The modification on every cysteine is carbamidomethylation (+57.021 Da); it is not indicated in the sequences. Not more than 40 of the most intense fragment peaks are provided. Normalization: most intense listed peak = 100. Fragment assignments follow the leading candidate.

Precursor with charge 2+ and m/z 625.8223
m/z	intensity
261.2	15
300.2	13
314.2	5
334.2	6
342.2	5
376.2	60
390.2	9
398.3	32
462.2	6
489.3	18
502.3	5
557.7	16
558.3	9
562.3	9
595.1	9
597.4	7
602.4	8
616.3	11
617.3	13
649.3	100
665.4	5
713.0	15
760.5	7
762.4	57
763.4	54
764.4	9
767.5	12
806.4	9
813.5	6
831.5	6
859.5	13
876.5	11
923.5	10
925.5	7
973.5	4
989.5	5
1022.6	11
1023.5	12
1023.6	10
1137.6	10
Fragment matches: [(261.2, "y2"), (376.2, "b3"), (489.3, "b4"), (562.3, "y4"), (602.4, "b5"), (649.3, "y5"), (762.4, "y6"), (973.5, "b8-NH3"), (1022.6, "y8"), (1137.6, "y9")]
Likeliest peptide: IDFLLSDWNK
Estimated probability: 0.99
Mods: none
Chemical formula: C59H87N13O17
Error: -3.4 ppm
Intensity explained: 47%
Bond coverage: 7 of 9
Taxon: Saccharomyces cerevisiae
Stretches of unproven order: D7-W8, N9-K10

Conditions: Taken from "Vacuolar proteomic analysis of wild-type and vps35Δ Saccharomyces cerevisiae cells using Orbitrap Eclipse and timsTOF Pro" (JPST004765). Organism(s): Saccharomyces cerevisiae. The enzyme used for digestion was trypsin. Fragment m/z values are accurate only to about 0.5.